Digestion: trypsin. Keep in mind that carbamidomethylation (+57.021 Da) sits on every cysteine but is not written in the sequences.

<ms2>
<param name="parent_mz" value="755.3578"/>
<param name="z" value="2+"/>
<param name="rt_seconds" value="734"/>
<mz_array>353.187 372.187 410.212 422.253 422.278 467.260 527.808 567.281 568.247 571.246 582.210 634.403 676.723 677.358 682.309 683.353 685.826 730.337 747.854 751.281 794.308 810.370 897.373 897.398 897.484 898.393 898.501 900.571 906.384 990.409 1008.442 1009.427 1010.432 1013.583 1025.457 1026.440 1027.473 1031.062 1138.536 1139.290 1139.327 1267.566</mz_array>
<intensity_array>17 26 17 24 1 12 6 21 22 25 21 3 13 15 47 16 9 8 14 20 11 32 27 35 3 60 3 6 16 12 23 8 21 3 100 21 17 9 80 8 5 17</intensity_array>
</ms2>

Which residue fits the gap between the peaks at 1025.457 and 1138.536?
That is a gap of 113.079, so it matches leucine or isoleucine (L/I) (residue mass 113.084).

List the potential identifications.
ELEIQSQDGTFDK 99%

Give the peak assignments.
{"y5": 567.281, "y6": 682.309, "y7": 810.370, "y8": 897.398, "y9": 1025.457, "y10": 1138.536, "y9-17": 1008.442}

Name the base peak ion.
m/z 1025.457 is assigned as y9, that is, the last 9 residues (QSQDGTFDK), charge 1+.

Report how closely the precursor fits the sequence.
The calculated m/z equals 755.3570; accordingly, the error equals +1.0 ppm.

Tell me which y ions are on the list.
y5, y6, y7, y8, y9 and y10.

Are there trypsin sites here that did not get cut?
None present.